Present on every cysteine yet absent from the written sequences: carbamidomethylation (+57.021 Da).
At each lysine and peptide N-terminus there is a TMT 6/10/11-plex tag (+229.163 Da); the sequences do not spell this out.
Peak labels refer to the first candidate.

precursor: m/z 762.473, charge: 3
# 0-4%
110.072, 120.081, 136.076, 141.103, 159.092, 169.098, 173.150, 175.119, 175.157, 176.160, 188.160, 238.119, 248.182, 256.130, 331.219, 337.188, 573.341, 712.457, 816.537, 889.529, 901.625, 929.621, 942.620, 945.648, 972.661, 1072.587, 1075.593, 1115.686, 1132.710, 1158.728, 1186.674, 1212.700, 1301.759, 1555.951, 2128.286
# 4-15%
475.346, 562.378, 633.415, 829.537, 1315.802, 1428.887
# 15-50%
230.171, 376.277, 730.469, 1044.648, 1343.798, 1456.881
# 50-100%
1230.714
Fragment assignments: 376.277 = y1 | 475.346 = y2 | 562.378 = y3 | 633.415 = y4 | 730.469 = y5 | 829.537 = y6 | 942.620 = y7 | 331.219 = b1 | 816.537 = b3 | 929.621 = b4 | 1044.648 = b5 | 1115.686 = b6 | 1230.714 = b7 | 1343.798 = b8 | 1456.881 = b9 | 1555.951 = b10 | 712.457 = y5-H2O | 1212.700 = b7-H2O | 901.625 = a4 | 1315.802 = a8 | 1428.887 = a9 | 141.103 = int PA-CO | 169.098 = int PA | 238.119 = int PAS-H2O | 256.130 = int PAS | 230.171 = cleaved tag
Candidate: TQKLDADLLVPASVK
Probability correct: 0.99
Next best: -
Molecular formula: C95[13C]12H184N21[15N]3O29 | Calculated mass: 2284.3975 Da | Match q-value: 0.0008 | Organism: Homo sapiens | Measured neutral mass: 2284.397 Da | Residues the ladder does not order: Q2-K3

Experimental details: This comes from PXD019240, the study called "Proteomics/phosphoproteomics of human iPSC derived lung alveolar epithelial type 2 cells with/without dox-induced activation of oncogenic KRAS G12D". The biological material was derived from Homo sapiens. The sample: strain: iPSC line with NKX2-1 GFP and SFTPC tdTomato reporters; material: iPSC-derived alveolar epithelial type 2 cells; genotype: doxycycline-inducible KRAS G12D in AAVS1; extract: whole proteome; tmt mix: doxycycline vs vehicle. Digestion: trypsin. The instrument in this experiment was Q Exactive HF-X. Note that fragments of known charge are reported as if singly charged.